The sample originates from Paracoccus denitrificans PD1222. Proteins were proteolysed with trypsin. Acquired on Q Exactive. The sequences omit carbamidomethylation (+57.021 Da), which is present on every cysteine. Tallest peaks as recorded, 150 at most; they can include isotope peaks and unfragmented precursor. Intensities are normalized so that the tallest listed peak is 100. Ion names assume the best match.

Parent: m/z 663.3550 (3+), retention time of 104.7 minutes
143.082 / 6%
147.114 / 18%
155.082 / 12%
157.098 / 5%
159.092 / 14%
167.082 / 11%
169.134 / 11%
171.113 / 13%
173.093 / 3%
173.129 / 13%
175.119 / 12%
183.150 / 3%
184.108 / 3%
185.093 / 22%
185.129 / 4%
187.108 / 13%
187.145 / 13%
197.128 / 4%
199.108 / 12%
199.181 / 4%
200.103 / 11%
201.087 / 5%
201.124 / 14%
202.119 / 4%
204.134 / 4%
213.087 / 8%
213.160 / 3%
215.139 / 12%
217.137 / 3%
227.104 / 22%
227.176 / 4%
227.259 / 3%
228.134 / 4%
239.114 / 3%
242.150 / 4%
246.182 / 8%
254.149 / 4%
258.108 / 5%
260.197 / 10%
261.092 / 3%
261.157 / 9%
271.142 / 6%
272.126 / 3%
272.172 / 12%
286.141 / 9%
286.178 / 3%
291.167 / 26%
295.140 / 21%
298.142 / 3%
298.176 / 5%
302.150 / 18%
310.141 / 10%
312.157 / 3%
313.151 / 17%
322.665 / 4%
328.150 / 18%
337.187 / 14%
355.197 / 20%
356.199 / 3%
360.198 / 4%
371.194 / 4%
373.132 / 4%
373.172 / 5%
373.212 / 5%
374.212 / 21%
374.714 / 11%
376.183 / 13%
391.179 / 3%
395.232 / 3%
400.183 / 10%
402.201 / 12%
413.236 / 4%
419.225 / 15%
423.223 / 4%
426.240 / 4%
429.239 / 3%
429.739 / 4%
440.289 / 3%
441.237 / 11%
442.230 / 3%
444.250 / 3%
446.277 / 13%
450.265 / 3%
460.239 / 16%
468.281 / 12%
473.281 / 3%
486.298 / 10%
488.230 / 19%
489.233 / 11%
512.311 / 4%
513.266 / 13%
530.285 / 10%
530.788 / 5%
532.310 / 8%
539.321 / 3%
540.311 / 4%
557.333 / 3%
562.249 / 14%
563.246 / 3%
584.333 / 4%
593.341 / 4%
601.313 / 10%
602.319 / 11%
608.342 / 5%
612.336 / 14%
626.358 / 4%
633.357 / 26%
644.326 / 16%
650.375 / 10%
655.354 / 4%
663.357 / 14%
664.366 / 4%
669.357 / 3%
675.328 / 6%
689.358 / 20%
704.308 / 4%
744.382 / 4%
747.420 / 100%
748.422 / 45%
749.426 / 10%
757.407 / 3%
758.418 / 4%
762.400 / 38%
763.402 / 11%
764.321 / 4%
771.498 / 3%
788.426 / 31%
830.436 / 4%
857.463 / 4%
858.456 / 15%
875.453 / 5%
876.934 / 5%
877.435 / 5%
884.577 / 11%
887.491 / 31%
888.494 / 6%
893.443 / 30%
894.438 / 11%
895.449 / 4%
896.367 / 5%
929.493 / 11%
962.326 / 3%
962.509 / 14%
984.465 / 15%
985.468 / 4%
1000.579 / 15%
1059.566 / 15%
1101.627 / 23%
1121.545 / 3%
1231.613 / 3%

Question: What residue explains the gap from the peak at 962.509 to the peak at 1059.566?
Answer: It works out to 97.057, which fits proline (P) (residue mass 97.053).

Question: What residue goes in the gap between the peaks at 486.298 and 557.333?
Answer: The two peaks differ by 71.035; this matches alanine (A), residue mass 71.037.

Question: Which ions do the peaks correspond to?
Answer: y(1)+ = 147.114, imm W = 159.092, b(2)+ = 171.113, b(3)-H2O+ = 254.149, y(2)+ = 260.197, internal LGD = 286.141, internal TIA = 286.178, internal PSQ-H2O = 295.140, internal PGF = 302.150, internal PSQ = 313.151, b(4)-H2O+ = 355.197, b(4)-H2O+ iso1 = 356.199, internal SLGD = 373.172, b(4)+ = 373.212, y(6)++ = 374.212, y(6)++ iso1 = 374.714, internal GFW = 391.179, y(3)+ = 446.277, b(5)-H2O+ = 468.281, b(5)+ = 486.298, internal PGFW = 488.230, internal PGFW iso1 = 489.233, y(9)++ = 530.285, y(9)++ iso1 = 530.788, b(6)-H2O+ = 539.321, b(6)+ = 557.333, y(4)+ = 593.341, internal PGFWI = 601.313, b(7)-H2O+ = 626.358, y(5)+ = 650.375, precursor+++ = 663.357, y(6)+ = 747.420, y(6)+ iso1 = 748.422, y(6)+ iso2 = 749.426, y(7)-NH3+ = 858.456, b(10)+ = 929.493, y(8)+ = 962.509, y(9)+ = 1059.566, y(11)+ = 1231.613

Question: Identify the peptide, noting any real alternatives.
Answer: {"LGTTIASLGDPSQPGFWIK": 0.99}
Probable co-eluting peptide: AAGAEIVGAEDLMETIQSGK [z=3] - b(2)+ = 143.082, b(3)+ = 200.103, y(2)+ = 204.134, b(4)+ = 271.142, y(3)+ = 291.167, b(5)+ = 400.183, y(4)+ = 419.225, b(6)+ = 513.266, y(5)+ = 532.310, b(7)+ = 612.336, y(6)+ = 633.357, b(8)+ = 669.357, y(7)+ = 762.400, y(8)+ = 893.443, b(11)+ = 984.465, y(10)+ = 1121.545